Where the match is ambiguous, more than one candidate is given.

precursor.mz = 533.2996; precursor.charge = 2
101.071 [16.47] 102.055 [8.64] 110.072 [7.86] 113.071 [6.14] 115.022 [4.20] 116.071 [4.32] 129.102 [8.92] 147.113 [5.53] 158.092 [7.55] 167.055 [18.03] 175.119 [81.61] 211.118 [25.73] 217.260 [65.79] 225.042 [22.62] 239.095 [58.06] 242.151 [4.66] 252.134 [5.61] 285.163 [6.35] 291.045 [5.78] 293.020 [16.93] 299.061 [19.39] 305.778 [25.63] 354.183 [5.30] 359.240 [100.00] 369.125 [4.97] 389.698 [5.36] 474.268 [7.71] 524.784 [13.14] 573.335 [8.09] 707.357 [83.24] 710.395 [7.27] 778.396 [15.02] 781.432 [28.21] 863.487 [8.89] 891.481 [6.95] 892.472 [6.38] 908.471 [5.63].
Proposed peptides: {"[Carbamidomethyl]-ARAHVDALR": "low"}
Identified fragments: {"y(1)": 175.119, "y(3)": 359.240, "y(4)": 474.268, "y(5)": 573.335, "y(6)": 710.395, "y(7)": 781.432, "b(6)": 707.357, "b(6) 2+": 354.183, "b(7)": 778.396, "b(7) 2+": 389.698, "b(8)": 891.481, "y(1)-NH3": 158.092, "a(1)": 101.071, "a(8)": 863.487, "parent-NH3 2+": 524.784, "imm. H": 110.072}

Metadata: Organism(s): Homo sapiens. Sample conditions: material: HDL from plasma; clinical group: hemodialysis, non-diabetic. The enzyme used for digestion was trypsin. Spectrometer: Q Exactive.